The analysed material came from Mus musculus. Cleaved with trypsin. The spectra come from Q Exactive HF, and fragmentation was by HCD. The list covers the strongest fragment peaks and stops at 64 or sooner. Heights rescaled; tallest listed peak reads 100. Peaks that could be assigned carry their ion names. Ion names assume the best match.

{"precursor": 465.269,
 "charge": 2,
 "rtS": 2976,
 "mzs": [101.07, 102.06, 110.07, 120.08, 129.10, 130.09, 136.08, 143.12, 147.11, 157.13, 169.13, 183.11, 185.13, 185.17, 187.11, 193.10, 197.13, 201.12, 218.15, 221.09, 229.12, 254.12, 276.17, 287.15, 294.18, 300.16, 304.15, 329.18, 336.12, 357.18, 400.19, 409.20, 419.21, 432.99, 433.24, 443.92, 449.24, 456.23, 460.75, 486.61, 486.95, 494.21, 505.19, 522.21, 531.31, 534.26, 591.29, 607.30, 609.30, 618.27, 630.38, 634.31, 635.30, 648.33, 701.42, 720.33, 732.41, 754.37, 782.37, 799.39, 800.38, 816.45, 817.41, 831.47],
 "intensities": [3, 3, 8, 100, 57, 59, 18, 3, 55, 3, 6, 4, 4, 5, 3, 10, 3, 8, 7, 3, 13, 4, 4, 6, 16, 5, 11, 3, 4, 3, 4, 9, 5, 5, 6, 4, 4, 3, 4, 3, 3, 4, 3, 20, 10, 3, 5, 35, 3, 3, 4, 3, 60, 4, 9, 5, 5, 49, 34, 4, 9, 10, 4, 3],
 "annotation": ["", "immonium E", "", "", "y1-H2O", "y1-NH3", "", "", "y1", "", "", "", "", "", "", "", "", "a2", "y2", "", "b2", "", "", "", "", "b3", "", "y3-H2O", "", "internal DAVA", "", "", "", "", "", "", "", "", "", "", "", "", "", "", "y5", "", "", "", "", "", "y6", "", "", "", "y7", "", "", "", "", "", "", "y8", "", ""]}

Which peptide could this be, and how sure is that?
LDAVAIEAK [confident, 99%]